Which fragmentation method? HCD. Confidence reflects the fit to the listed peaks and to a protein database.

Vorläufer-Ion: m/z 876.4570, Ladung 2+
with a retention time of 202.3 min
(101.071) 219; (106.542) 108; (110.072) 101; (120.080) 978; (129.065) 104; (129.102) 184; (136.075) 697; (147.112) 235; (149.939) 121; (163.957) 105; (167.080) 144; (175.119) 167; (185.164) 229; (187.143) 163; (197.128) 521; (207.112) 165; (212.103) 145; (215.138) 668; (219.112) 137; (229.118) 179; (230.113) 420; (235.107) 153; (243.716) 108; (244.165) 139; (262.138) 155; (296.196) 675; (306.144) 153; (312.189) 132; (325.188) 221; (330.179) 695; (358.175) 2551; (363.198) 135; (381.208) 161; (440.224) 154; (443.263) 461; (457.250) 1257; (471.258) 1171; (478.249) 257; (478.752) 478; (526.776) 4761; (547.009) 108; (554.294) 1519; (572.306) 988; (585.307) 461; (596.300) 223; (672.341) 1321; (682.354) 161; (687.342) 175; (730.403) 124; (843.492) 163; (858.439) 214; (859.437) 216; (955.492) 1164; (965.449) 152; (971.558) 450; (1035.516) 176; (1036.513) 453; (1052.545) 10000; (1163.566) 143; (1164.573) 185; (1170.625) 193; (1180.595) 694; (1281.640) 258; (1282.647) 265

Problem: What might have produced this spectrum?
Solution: (carb)-QSVLTQPPSVSGAPGQR - very high

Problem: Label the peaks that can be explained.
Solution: imm Q 101.071 | int(GA) 129.065 | y1 175.119 | int(LT-CO) 187.143 | int(LT-H2O) 197.128 | int(TQ-H2O) 212.103 | int(LT) 215.138 | int(TQ) 230.113 | a3 330.179 | b3 358.175 | y4-NH3 440.224 | a4 443.263 | y4 457.250 | b4 471.258 | y10++ 478.249 | y11++ 526.776 | b5-H2O 554.294 | b5 572.306 | y6 585.307 | y7 672.341 | b6-H2O 682.354 | y9 858.439 | y9 M+1 859.437 | y10 955.492 | y11-NH3 1035.516 | y11 1052.545 | y12-NH3 1163.566 | y12-NH3 M+1 1164.573 | y12 1180.595 | y13 1281.640 | y13 M+1 1282.647

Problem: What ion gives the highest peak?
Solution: You are looking at y11 at m/z 1052.545, which corresponds to the last 11 residues (PPSVSGAPGQR), charge 1+.

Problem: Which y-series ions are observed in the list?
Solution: y1, y4, y6, y7, y9, y10, y11, y12 and y13.